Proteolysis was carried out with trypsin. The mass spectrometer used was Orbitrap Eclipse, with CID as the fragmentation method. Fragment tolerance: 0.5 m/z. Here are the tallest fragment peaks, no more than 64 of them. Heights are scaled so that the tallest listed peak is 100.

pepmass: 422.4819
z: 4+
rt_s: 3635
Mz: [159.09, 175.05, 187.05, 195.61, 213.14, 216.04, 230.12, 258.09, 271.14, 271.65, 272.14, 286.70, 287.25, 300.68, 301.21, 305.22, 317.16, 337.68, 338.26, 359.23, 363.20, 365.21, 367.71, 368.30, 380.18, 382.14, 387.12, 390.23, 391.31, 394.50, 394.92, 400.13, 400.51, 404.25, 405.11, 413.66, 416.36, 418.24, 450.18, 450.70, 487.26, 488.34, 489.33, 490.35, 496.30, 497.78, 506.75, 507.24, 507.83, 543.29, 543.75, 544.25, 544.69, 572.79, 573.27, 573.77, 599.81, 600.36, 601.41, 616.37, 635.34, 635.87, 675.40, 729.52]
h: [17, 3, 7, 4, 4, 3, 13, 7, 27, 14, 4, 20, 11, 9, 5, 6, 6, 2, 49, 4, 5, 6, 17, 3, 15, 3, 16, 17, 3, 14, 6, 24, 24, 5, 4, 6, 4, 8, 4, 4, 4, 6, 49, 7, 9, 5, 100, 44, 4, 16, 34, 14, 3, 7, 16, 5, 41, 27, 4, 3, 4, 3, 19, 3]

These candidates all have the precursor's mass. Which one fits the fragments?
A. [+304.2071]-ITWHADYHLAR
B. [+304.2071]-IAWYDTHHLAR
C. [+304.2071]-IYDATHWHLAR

Final answer: B, [+304.2071]-IAWYDTHHLAR.

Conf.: confident
Peak identities:
506.75,y8++
338.26,y8+++ or b3++
489.33,b2+
599.81,y9++
400.51,y9+++
675.40,b3+
390.23,a1+
367.71,y6++
159.09,W immonium
496.30,y4+
490.35,b2+ M+1
317.16,y5++
635.34,y10++
359.23,y3+
175.05,y1+